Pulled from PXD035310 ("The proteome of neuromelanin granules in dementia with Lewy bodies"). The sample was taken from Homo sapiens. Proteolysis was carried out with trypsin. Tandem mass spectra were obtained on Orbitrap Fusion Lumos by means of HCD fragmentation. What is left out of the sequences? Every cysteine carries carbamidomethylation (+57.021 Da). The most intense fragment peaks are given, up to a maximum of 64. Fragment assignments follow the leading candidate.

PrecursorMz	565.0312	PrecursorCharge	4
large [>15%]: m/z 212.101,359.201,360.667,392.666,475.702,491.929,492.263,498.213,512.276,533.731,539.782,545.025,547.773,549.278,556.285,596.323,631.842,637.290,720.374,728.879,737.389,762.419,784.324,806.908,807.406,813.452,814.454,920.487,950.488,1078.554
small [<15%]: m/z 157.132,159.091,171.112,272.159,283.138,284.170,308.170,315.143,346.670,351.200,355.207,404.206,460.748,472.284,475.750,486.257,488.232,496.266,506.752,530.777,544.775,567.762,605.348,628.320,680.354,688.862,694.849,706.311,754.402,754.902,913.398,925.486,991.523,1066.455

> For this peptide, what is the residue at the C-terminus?
Lysine [K].

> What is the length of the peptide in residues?
Number of residues: 21.

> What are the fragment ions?
- 171.11: b2
- 212.10: int. PN
- 272.16: int. ALS
- 283.14: int. PNA
- 284.17: y2
- 308.17: b3
- 355.21: y3
- 392.67: b7 2+
- 404.21: y7 2+
- 460.75: y8 2+
- 491.93: y14 3+
- 492.26: y4
- 496.27: y9 2+
- 498.21: b9 2+
- 530.78: y10-H2O 2+
- 533.73: b10 2+
- 539.78: y10 2+
- 596.32: y11 2+
- 605.35: y5
- 631.84: y12 2+
- 637.29: b6
- 680.35: y13-NH3 2+
- 688.86: y13 2+
- 720.37: y6
- 728.88: y14-NH3 2+
- 737.39: y14 2+
- 784.32: b7
- 807.41: y7
- 920.49: y8
- 991.52: y9
- 1066.46: b10
- 1078.55: y10

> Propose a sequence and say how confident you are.
VAHVDDM[Oxidation]PNALSALSDLHAHK
Match confidence: 0.99

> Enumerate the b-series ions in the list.
b2, b3, b6, b7, b9 and b10.

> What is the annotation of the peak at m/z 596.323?
The ion y11 2+ accounts for m/z 596.323: the last 11 residues (LSALSDLHAHK), charge 2+.